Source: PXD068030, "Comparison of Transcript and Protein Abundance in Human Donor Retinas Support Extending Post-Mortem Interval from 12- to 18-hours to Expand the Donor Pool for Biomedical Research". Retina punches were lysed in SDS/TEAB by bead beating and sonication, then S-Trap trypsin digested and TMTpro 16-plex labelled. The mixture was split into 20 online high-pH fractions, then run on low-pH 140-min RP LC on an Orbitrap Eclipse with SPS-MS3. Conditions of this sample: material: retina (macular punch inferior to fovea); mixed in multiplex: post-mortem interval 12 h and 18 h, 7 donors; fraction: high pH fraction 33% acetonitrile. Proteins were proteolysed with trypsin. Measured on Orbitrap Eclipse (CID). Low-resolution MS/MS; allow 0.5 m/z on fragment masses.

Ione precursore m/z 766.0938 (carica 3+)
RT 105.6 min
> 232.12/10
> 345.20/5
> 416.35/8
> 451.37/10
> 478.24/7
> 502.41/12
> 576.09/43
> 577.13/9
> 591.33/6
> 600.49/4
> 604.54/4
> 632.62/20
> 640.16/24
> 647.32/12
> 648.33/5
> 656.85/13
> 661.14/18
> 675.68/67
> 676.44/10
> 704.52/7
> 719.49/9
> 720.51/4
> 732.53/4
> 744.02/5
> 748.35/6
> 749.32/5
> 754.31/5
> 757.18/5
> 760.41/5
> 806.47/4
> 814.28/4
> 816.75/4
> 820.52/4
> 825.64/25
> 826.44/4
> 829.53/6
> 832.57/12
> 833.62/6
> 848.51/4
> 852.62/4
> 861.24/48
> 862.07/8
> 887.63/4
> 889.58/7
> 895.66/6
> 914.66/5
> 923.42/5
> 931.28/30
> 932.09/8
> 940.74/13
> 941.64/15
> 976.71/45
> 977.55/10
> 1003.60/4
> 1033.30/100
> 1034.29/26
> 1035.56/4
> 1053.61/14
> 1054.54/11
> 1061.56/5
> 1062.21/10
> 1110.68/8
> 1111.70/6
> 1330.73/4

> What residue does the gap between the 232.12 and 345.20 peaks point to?
The gap amounts to 113.08; the matching residue is leucine or isoleucine (L/I) at residue mass 113.08.

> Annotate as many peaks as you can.
232.12 -> y2, 345.20 -> y3, 416.35 -> y4, 502.41 -> b8²⁺, 576.09 -> y5, 577.13 -> y5 M+1, 632.62 -> b10²⁺, 647.32 -> y6, 648.33 -> y6 M+1, 661.14 -> b11²⁺, 675.68 -> y13²⁺, 719.49 -> b4, 720.51 -> b4 M+1, 825.64 -> b14²⁺, 832.57 -> b5, 833.62 -> b5 M+1, 861.24 -> b15²⁺, 976.71 -> b17²⁺ or y9, 1003.60 -> b8, 1033.30 -> b18²⁺ or y10, 1061.56 -> b19²⁺

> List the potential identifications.
[TMTpro]-SITIIGGGFLGSELAC[Carbamidomethyl]ALGR
Match confidence: 99%
Lower-ranked matches: -